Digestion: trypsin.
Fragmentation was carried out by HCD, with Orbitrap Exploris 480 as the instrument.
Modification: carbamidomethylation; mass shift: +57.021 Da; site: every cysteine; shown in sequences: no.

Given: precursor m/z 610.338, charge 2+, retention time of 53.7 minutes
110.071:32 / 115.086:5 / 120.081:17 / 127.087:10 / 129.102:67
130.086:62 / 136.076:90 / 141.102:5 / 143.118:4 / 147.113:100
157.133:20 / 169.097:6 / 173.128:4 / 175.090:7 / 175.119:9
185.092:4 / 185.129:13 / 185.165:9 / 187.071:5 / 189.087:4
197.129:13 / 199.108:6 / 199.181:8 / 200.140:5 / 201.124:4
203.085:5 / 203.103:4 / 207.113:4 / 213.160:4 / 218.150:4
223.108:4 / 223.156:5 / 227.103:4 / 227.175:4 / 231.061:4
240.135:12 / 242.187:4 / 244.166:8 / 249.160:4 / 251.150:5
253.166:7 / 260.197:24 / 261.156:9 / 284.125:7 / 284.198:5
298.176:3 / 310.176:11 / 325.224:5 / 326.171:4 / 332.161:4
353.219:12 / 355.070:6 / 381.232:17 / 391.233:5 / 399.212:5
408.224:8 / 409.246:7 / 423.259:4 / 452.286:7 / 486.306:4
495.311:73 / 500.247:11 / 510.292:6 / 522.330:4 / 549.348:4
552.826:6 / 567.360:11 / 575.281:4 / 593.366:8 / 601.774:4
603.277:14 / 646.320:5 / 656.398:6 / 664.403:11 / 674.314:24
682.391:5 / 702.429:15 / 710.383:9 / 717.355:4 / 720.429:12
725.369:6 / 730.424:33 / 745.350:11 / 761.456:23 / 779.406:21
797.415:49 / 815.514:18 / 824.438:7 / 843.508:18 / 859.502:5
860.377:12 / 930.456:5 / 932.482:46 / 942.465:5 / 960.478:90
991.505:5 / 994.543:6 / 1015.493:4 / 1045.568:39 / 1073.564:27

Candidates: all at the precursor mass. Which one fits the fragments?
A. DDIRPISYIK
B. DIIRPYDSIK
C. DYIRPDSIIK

DDIRPISYIK, candidate A. Number of matched b and y ions: 14 for A, 6 for B and 5 for C.

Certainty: 99%
Assigned peaks:
129.102	y1-H2O
130.086	y1-NH3
136.076	Y immonium
147.113	y1
173.128	int IS-CO
201.124	int IS
231.061	b2
242.187	y2-H2O
260.197	y2
298.176	int PIS
399.212	b7²⁺
423.259	y3
486.306	y8-H2O²⁺
495.311	y8²⁺
500.247	b4
510.292	y4
552.826	y9²⁺
682.391	a6
710.383	b6
720.429	y6
779.406	b7-H2O
797.415	b7
859.502	y7-NH3
932.482	a8
942.465	b8-H2O
960.478	b8
1045.568	a9
1073.564	b9